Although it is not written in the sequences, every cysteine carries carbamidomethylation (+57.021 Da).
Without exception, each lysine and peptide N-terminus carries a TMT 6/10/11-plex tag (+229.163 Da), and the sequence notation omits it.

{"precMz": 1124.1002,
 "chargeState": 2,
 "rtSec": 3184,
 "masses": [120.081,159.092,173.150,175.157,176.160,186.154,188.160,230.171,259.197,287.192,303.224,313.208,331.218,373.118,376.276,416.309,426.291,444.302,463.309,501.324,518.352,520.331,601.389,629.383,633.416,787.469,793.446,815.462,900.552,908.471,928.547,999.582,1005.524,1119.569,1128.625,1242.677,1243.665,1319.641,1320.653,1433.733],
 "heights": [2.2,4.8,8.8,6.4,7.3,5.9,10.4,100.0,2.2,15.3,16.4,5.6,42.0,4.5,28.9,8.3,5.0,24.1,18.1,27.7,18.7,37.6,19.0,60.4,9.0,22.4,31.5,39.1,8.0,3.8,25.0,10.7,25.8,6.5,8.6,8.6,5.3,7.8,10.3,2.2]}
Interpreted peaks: 376.28 is y1 +K; 463.31 is y2 +S; 520.33 is y3 +G; 633.42 is y4 +L; 793.45 is y5 +C; 908.47 is y6 +D; 1005.52 is y7 +P; 1119.57 is y8 +N; 1319.64 is y10 +AE; 331.22 is b1 +T; 444.30 is b2 +L; 501.32 is b3 +G; 629.38 is b4 +Q; 815.46 is b5 +W; 928.55 is b6 +I; 999.58 is b7 +A; 1128.63 is b8 +E; 1242.68 is b9 +N; 426.29 is b2-H2O; 303.22 is a1; 416.31 is a2; 601.39 is a4; 787.47 is a5; 900.55 is a6; 373.12 is internal PDC; 159.09 is imm W; 230.17 is intact tag; 1320.65 is y10 13C
Proposed peptides:
#1 TLGQWIAENPDCLGSK	confident, 99%
PTMs: only the fixed ones | Formula: C93[13C]8H161N23[15N]2O30S | Mass error: +3.9 ppm | Intensity explained: 87% | Taxon: Mus musculus

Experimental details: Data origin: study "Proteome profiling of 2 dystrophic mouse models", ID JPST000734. Source species: Mus musculus. The sample: strain: C57BL/6 background; material: tibialis anterior muscle; health: mixed: healthy and Duchenne muscular dystrophy models; multiplexed genotypes: wild type, mdx, mdx52 (3 mice each); fraction: IEF fraction 41. Proteins were cut into peptides with trypsin. Mass spectrometer: Q Exactive. Fragmentation method: HCD.